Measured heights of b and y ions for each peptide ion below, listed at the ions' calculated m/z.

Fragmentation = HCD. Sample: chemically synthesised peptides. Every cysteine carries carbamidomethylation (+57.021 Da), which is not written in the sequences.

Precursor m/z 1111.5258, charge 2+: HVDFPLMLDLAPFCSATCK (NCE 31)
147.113	6	y1
237.135	63	b2
307.143	17	y2
352.162	49	b3
408.191	19	y3
479.228	8	y4
499.230	55	b4
566.260	16	y5
596.283	5	b5
709.367	12	b6
726.291	13	y6
840.407	12	b7
862.414	2	y15^2+
873.359	4	y7
953.491	12	b8
958.458	2	b17^2+
970.412	100	y8
1041.449	27	y9
1068.518	17	b9
1154.533	21	y10
1181.602	11	b10
1252.639	30	b11
1269.560	18	y11
1349.692	1	b12
1382.644	12	y12
1513.685	8	y13
1626.769	5	y14
1723.822	21	y15
1870.890	5	y16
1915.908	2	b17
1985.917	8	y17

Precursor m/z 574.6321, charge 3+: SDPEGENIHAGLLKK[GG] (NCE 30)
131.081	6	y1^2+
203.066	26	b2
261.156	23	y1
389.251	11	y2
440.772	11	y7^2+
502.335	9	y3
554.335	6	y9^2+
615.419	6	y4
618.857	6	y10^2+
647.367	74	y11^2+
672.440	23	y5
711.889	49	y12^2+
743.477	26	y6
760.415	100	y13^2+
880.536	17	y7

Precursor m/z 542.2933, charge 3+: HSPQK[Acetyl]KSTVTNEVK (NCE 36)
147.113	41	y1
225.098	100	b2
246.181	39	y2
310.661	3	b5^2+
375.224	6	y3
418.225	5	b7^2+
450.210	18	b4
468.749	5	b8^2+
489.267	12	y4
503.282	3	y9^2+
518.283	4	b9^2+
568.807	3	b10^2+
588.335	5	y10^2+
590.314	33	y5
620.315	30	b5
625.828	11	b11^2+
652.364	3	y11^2+
689.383	20	y6
700.891	27	y12^2+
744.407	10	y13^2+
748.410	6	b6
790.430	21	y7
877.463	57	y8
1005.557	14	y9
1175.663	8	y10

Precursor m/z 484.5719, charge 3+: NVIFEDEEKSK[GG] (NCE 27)
214.119	79	b2
261.156	45	y1
327.203	26	b3
474.271	14	b4
476.283	47	y3
563.257	79	y8^2+
603.314	9	b5
605.325	51	y4
619.799	48	y9^2+
669.333	18	y10^2+
718.341	14	b6
734.368	27	y5
849.395	75	y6
978.437	100	y7
1125.506	36	y8

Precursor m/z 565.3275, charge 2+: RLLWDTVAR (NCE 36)
175.119	89	y1
246.156	8	y2
270.192	6	b2
345.224	3	y3
383.277	8	b3
393.219	6	b6^2+
446.272	100	y4
561.299	13	y5
569.356	6	b4
684.383	96	b5
747.378	24	y6
785.430	39	b6
860.462	31	y7
884.499	22	b7
955.536	29	b8
973.547	43	y8

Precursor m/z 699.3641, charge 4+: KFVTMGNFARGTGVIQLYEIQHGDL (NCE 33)
132.102	14	y1
221.108	2	y4^2+
276.171	7	b2
341.680	1	y6^2+
375.239	9	b3
406.201	5	y7^2+
441.209	46	y4
476.287	3	b4
487.733	5	y8^2+
527.285	1	b15^3+
569.268	11	y5
576.803	1	b10^2+
600.320	3	y16^3+
607.327	6	b5
655.837	3	b12^2+
664.349	3	b6
682.352	21	y6
684.348	37	b13^2+
733.882	100	b14^2+
742.891	1	y13^2+
778.392	3	b7
790.424	40	b15^2+
811.394	22	y7
854.454	37	b16^2+
889.451	6	y24^3+
910.996	8	b17^2+
974.458	29	y8
1087.542	11	y9
1094.561	1	y20^2+
1215.600	2	y10

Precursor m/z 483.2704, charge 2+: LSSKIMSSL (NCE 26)
132.102	36	y1
201.123	36	b2
219.134	27	y2
288.155	5	b3
306.166	9	y3
416.250	9	b4
417.723	2	b8^2+
437.206	5	y4
529.334	7	b5
550.291	5	y5
660.375	16	b6
678.385	7	y6
747.407	25	b7
765.417	100	y7
834.439	36	b8
852.450	80	y8

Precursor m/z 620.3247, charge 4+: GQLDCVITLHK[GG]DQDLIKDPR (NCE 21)
186.087	50	b2
272.172	82	y2
299.171	10	b3
387.199	1	y3
414.198	1	b4
493.595	1	y11^3+
498.917	2	b12^3+
541.603	5	b13^3+
564.972	3	y13^3+
602.667	3	y14^3+
671.360	1	y10^2+
673.297	2	b6
689.034	7	y16^3+
698.033	1	b17^3+
727.376	41	y17^3+
736.376	35	b18^3+
739.889	5	y11^2+
747.872	7	b12^2+
765.070	100	y18^3+
786.381	2	b7
811.901	6	b13^2+
846.955	5	y13^2+
903.497	3	y14^2+
925.957	3	b15^2+

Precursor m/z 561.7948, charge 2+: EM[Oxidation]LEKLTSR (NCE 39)
175.119	69	y1
262.151	18	y2
277.085	28	b2
302.692	10	y5^2+
363.199	57	y3
367.214	4	y6^2+
390.169	6	b3
423.756	9	y7^2+
476.283	93	y4
497.273	5	y8^2+
604.378	100	y5
733.420	89	y6
846.504	65	y7

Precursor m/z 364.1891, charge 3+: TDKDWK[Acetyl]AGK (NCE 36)
147.113	51	y1
204.134	98	y2
217.082	6	b2
223.142	1	y4^2+
275.171	100	y3
345.177	4	b3
437.743	3	y7^2+
445.277	47	y4
460.204	25	b4
495.256	1	y8^2+
631.356	17	y5
646.283	4	b5
746.383	26	y6

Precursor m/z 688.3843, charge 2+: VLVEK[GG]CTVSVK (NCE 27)
147.113	13	y1
213.160	56	b2
246.181	6	y2
312.228	14	b3
333.213	23	y3
342.208	2	b5^2+
432.282	5	y4
441.271	5	b4
468.253	7	y7^2+
532.774	15	y8^2+
533.329	5	y5
582.308	100	y9^2+
638.850	26	y10^2+
683.409	7	b5
693.360	27	y6
843.439	2	b6
935.498	34	y7
944.487	3	b7
1043.555	9	b8
1064.541	67	y8
1130.587	2	b9
1163.609	60	y9
1229.656	5	b10
1276.693	2	y10

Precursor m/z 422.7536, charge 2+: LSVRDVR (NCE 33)
175.119	24	y1
201.123	11	b2
274.187	100	y2
322.696	2	y5^2+
366.212	2	y6^2+
389.214	3	y3
456.293	5	b4
571.320	65	b5
670.388	2	b6

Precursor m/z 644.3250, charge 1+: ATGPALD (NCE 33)
173.092	5	b2
230.114	9	b3
247.129	44	y2
318.166	8	y3
327.166	47	b4
398.203	57	b5
415.219	100	y4
472.240	57	y5
511.287	36	b6
573.288	7	y6